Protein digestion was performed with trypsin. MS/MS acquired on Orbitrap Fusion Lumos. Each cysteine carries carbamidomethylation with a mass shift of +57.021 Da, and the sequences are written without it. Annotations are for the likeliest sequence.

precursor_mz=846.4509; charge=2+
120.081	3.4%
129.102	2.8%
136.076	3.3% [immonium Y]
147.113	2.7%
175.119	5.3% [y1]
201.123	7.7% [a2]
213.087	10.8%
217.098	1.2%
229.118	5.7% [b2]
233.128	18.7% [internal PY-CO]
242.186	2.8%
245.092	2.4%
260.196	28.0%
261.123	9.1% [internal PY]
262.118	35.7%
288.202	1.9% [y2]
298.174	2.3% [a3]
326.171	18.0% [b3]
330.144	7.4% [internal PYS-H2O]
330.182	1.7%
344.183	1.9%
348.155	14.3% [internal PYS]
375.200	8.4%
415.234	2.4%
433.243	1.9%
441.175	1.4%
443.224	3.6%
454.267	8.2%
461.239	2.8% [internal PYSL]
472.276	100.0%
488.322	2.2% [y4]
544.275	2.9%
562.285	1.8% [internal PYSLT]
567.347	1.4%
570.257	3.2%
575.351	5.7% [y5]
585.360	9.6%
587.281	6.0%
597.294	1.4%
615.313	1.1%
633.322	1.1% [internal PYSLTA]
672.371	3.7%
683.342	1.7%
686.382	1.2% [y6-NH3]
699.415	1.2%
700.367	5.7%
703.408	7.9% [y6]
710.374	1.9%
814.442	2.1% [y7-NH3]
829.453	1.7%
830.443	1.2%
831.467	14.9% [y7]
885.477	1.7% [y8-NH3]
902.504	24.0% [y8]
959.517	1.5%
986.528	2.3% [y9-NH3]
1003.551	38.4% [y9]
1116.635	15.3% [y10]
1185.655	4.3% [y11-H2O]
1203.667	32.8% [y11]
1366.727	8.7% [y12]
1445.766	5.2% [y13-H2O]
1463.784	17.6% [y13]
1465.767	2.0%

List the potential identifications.
- VEPYSLTAQQSSLIR (confidence 99%)